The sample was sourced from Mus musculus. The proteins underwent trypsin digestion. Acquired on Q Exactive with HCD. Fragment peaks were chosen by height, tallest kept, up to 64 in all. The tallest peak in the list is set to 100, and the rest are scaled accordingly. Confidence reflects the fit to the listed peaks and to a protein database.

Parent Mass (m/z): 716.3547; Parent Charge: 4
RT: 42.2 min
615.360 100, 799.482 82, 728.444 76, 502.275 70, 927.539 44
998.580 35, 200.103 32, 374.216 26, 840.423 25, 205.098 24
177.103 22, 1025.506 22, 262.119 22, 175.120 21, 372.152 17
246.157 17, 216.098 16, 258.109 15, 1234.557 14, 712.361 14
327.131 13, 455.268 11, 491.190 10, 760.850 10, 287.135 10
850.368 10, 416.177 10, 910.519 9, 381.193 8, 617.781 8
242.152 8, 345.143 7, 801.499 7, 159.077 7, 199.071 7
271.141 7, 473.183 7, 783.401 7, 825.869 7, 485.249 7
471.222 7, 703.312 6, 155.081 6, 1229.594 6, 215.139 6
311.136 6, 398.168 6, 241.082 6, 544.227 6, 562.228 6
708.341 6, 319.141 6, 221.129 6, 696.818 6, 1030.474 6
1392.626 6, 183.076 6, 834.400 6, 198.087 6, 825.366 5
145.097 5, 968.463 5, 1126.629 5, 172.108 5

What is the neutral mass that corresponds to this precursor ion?
2861.390 Da [(m/z − 1.00728) × 4].

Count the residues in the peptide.
Residue count: 29.

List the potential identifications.
FGGGGDAGSKGPM[+15.9949]VSAQESQAQAILQQAR
Match probability: 99%

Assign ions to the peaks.
y1 at 175.120 | y2 at 246.157 | y3 at 374.216 | y4 at 502.275 | y5 at 615.360 | y6 at 728.444 | y7 at 799.482 | y8 at 927.539 | y9 at 998.580 | y10 at 1126.629 | b2 at 205.098 | b3 at 262.119 | b4 at 319.141 | b6 at 491.190 | b7 at 562.228 | b14 at 1234.557 | b14 2+ at 617.781 | b16 at 1392.626 | b16 2+ at 696.818 | b17 2+ at 760.850 | b18 2+ at 825.366 | y4-NH3 at 485.249 | y8-NH3 at 910.519 | b6-H2O at 473.183 | a2 at 177.103 | int(GP) at 155.081 | int(SA) at 159.077 | int(AQ-CO) at 172.108 | int(SQ-H2O) at 198.087 | int(AQ) at 200.103 | int(SQ) at 216.098 | int(LQ) at 242.152 | int(QE) at 258.109 | int(AQA) at 271.141 | int(SAQ) at 287.135 | int(QES-H2O) at 327.131 | int(QES) at 345.143 | int(SAQE) at 416.177 | b18 2+ iso1 at 825.869
Further peaks fit a co-eluting peptide: GFGFGQGAGALVHSE (2+, m/z 717.35): y3 at 372.152 | y4 at 471.222 | y7 at 712.361 | y8 at 783.401 | y9 at 840.423 | y11 at 1025.506 | y13 at 1229.594